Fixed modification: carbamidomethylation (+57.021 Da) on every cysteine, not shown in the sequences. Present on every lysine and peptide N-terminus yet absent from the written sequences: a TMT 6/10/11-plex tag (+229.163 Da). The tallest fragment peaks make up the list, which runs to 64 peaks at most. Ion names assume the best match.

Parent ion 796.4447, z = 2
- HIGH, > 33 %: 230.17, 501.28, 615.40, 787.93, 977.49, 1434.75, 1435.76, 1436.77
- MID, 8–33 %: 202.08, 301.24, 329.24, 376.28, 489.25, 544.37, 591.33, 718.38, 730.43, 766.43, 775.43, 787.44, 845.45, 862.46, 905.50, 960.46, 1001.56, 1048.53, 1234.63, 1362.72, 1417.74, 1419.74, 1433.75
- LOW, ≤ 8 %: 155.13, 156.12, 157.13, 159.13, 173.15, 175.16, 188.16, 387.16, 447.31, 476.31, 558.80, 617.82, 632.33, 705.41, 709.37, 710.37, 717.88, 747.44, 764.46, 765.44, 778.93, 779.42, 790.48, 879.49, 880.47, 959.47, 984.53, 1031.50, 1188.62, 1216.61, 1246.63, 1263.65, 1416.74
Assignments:
376.28: y1+
447.31: y2+
544.37: y3+
615.40: y4+
730.43: y5+
1001.56: y7+
501.28: y7++
558.80: y8++
1263.65: y9+
632.33: y9++
329.24: b1+
476.31: b2+
591.33: b3+
747.44: b4+
862.46: b5+
977.49: b6+
489.25: b6++
1048.53: b7+
1216.61: b9+
984.53: y7-NH3+
1246.63: y9-NH3+
960.46: b6-NH3+
1031.50: b7-NH3+
301.24: a1+
1188.62: a9+
787.44: precursor-H2O++
787.93: precursor-NH3++
387.16: int(DRD)
230.17: cleaved tag
Candidate: VFDRDDAPAK
Conf.: near certain
Modifications: only the fixed ones; Formula: C65[13C]8H116N16[15N]2O21; Mass error: -1.4 ppm; Explained intensity: 63%; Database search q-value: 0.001; Measured neutral mass: 1590.875 Da; Residues the ladder does not order: none

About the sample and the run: Material from Chryseobacterium sp. P567 was analysed. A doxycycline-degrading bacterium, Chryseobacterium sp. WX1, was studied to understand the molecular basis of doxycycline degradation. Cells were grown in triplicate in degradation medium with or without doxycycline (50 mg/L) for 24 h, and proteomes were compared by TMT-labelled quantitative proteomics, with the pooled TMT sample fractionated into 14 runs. Sample details: strain: WX1; material: cells; time: 24 h; medium: doxycycline degradation medium. The enzyme used for digestion was trypsin. Acquired on Orbitrap Exploris 480 with HCD.